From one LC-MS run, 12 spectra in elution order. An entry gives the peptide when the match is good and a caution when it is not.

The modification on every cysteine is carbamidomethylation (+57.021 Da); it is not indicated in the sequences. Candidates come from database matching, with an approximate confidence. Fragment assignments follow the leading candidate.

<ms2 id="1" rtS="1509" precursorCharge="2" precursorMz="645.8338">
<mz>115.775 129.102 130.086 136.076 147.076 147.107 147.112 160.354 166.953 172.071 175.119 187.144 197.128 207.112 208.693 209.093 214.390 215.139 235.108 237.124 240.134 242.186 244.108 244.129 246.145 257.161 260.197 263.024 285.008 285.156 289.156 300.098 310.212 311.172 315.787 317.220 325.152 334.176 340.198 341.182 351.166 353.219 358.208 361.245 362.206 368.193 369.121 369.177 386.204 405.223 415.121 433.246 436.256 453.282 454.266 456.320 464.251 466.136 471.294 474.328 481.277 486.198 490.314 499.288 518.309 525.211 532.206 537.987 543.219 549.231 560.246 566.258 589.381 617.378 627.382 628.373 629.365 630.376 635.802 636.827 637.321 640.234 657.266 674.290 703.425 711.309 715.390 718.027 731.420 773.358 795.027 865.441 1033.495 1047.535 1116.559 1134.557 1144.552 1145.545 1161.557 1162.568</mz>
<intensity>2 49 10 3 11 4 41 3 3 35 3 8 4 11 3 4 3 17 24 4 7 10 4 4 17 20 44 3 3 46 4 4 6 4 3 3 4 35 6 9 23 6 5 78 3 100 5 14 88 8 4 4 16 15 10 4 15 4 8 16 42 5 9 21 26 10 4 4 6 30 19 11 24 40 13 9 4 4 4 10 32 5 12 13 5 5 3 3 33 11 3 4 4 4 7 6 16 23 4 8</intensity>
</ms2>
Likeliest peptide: none found

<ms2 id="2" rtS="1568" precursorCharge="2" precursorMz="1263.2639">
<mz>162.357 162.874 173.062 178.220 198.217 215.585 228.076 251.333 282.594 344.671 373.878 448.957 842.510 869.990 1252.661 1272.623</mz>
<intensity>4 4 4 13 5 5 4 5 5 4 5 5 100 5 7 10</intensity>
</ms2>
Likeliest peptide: no peptide assigned

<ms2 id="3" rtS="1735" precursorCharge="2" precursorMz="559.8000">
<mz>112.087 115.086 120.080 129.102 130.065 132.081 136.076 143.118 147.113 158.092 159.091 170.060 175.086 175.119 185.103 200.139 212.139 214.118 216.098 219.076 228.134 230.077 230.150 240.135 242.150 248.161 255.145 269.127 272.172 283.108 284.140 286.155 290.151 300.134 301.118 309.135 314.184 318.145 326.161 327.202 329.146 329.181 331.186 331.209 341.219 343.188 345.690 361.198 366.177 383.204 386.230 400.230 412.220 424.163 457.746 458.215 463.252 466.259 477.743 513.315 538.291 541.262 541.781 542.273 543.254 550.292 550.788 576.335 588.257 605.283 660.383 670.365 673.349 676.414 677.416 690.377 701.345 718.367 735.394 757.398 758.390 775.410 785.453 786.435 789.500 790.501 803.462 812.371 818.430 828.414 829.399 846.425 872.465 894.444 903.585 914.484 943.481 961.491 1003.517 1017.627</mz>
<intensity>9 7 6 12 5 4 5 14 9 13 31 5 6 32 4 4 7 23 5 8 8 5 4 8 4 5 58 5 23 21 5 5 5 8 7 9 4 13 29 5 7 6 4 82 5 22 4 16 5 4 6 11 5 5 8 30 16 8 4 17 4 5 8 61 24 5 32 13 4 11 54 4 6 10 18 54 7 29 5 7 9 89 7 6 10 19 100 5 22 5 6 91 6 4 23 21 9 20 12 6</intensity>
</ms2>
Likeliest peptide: no peptide assigned

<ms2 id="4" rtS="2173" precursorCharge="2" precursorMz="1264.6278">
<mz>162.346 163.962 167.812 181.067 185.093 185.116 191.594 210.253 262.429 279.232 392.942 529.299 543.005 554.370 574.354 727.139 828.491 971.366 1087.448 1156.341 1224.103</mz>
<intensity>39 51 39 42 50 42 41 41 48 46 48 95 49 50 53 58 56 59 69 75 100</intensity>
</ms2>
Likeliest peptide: unknown

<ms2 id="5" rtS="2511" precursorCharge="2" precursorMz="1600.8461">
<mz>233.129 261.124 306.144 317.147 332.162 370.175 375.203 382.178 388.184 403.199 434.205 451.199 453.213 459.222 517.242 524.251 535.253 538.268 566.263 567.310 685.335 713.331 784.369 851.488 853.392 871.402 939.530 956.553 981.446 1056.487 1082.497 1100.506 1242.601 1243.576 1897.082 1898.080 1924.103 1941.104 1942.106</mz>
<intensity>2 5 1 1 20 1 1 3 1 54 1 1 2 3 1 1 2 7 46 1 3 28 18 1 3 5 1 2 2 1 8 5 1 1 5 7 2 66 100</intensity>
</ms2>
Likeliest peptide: no reliable match

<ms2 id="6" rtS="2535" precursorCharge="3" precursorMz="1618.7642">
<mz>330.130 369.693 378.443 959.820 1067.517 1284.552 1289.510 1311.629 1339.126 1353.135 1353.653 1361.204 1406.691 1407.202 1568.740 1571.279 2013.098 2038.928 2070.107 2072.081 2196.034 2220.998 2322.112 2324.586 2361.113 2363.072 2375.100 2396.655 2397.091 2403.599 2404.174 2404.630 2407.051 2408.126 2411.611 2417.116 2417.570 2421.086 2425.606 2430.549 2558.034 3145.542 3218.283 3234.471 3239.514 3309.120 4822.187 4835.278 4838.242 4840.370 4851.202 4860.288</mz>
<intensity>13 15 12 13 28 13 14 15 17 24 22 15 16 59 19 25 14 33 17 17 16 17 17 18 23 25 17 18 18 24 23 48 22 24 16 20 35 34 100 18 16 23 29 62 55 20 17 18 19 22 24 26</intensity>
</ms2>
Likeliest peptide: unidentified

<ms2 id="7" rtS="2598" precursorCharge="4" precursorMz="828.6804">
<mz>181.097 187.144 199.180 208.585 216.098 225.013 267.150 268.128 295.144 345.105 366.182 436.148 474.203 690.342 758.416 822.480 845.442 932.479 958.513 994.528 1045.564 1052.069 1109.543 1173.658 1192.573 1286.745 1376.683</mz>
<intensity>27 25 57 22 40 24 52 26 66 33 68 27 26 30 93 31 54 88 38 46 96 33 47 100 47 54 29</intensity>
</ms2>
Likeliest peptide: unknown

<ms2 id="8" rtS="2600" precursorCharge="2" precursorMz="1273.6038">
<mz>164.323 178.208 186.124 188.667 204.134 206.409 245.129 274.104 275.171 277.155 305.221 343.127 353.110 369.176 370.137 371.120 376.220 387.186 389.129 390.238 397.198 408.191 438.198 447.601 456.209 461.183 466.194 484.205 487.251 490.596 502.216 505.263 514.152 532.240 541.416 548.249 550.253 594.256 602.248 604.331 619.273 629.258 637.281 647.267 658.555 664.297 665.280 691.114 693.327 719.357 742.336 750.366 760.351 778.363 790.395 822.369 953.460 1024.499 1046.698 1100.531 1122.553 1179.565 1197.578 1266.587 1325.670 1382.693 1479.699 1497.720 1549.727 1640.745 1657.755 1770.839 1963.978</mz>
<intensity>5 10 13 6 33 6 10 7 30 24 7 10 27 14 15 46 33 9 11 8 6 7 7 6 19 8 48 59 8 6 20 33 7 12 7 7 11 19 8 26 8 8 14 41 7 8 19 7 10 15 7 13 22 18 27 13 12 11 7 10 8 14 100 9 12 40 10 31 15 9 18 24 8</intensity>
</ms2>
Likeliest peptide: unknown

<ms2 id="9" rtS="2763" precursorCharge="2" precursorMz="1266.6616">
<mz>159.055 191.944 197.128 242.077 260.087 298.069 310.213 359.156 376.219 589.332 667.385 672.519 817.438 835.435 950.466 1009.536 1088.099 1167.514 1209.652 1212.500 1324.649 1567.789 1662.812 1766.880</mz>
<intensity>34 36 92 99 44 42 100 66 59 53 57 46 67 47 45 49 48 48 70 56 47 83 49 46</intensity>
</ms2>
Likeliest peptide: no confident match

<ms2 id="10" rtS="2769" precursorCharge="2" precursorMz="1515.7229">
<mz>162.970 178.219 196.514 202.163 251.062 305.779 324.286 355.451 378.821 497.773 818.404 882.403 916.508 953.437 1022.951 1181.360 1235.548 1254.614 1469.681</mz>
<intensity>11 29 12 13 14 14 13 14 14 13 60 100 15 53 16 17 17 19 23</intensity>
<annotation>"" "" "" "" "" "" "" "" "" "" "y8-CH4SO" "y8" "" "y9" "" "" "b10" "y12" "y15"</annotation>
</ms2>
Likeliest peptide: LANADSYWQWVQVGSASTIAPGEGFTM(ox)K [0.60]

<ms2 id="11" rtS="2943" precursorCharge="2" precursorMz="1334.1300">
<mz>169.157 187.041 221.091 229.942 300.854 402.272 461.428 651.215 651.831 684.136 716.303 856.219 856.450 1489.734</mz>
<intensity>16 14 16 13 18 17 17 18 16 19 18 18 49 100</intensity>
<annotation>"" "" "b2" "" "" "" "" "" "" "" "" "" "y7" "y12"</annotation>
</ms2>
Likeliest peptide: GYYGEFGGAYIPEMLYPNVEELR [0.60]

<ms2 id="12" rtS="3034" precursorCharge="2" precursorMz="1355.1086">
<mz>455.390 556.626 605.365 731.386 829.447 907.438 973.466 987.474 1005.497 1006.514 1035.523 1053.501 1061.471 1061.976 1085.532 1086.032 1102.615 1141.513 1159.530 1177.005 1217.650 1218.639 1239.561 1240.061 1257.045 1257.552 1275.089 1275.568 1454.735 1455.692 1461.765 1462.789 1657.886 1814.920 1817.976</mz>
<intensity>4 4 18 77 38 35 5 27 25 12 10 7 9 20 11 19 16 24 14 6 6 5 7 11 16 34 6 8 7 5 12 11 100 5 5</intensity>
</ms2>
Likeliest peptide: no peptide assigned

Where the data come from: organism=Flavobacterium johnsoniae UW101. The peptides come from proteins digested with trypsin. Acquisition was done on Orbitrap Fusion Lumos.